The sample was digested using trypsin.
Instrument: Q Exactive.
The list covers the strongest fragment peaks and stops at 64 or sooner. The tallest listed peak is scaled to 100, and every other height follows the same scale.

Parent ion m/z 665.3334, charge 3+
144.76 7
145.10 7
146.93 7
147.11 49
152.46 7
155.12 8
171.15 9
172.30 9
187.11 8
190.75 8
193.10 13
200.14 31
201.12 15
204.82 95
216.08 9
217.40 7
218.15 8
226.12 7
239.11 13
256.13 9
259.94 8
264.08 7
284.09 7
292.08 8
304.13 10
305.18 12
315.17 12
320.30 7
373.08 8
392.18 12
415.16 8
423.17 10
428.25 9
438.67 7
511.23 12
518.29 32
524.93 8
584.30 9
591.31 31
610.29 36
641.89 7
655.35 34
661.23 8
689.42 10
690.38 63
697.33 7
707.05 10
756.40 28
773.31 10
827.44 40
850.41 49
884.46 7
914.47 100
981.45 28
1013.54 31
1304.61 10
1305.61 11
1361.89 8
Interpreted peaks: 147.11 (y1) | 218.15 (y2) | 305.18 (y3) | 518.29 (y5) | 655.35 (y6) | 756.40 (y7) | 827.44 (y8) | 914.47 (y9) | 1013.54 (y10) | 1304.61 (y12) | 200.14 (b2) | 315.17 (b3) | 428.25 (b4) | 591.31 (b5) | 690.38 (b6) | 850.41 (b7) | 981.45 (b8) | 201.12 (y2-NH3) | 187.11 (internal VS) | 239.11 (internal TH) | 264.08 (internal C[+57.0215]M-CO) | 292.08 (internal C[+57.0215]M) | 392.18 (internal DIY) | 423.17 (internal YVC[+57.0215]) | 1305.61 (y12 isotope)
Candidates, best first:
1) KADIYVC[+57.0215]MVSATHNVSAK (99%)
Modified residues: carbamidomethylation on C7 | Elemental formula: C85H140N24O27S2 | Precursor error: +1.1 ppm | Explained intensity: 63% | Observed mass: 1992.978 Da